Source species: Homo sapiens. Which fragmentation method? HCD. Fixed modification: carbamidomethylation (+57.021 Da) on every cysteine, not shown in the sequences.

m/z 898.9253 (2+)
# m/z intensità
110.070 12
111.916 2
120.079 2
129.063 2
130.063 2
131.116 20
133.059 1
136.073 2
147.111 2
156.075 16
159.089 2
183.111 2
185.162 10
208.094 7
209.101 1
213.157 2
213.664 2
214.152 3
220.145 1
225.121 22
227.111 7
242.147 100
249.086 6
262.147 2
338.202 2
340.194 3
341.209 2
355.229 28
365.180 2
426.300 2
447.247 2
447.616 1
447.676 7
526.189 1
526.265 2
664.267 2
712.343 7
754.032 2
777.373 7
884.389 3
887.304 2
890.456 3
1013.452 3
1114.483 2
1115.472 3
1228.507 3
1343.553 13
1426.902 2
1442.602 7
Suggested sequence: LQIVN[+0.9840]NTEGDWWLAH
Estimated confidence: probable
Competing matches: LQIVNN[+0.9840]TEGDWWLAH, outside chance
Positional isomers that this scan does not fully resolve.
Elemental formula: C82H117N21O25 | Monoisotopic mass: 1795.8529 Da | Mass error: -9.4 ppm | Share of listed intensity explained: 73% | Backbone bonds with an ion: 11 of 14 | Protein match: Proto-oncogene tyrosine-protein kinase Src (SRC, P12931) | Position in protein: 111-125 | Protein's organism: Homo sapiens | Residues the ladder does not order: L1-Q2, T7-E8, G9-D10
Peaks accounted for, assuming the first: 156.075 -> y(1) +H, 227.111 -> y(2) +A, 340.194 -> y(3) +L, 526.265 -> y(4) +W, 712.343 -> y(5) +W, 884.389 -> y(7) +GD, 1114.483 -> y(9) +TE, 1228.507 -> y(10) +N, 1343.553 -> y(11) +N[+0.9840], 1442.602 -> y(12) +V, 242.147 -> b(2) +LQ, 355.229 -> b(3) +I, 209.101 -> y(2)-H2O, 225.121 -> b(2)-NH3, 338.202 -> b(3)-NH3, 214.152 -> a(2), 185.162 -> int IV-CO, 213.157 -> int IV, 110.070 -> imm. H, 159.089 -> imm. W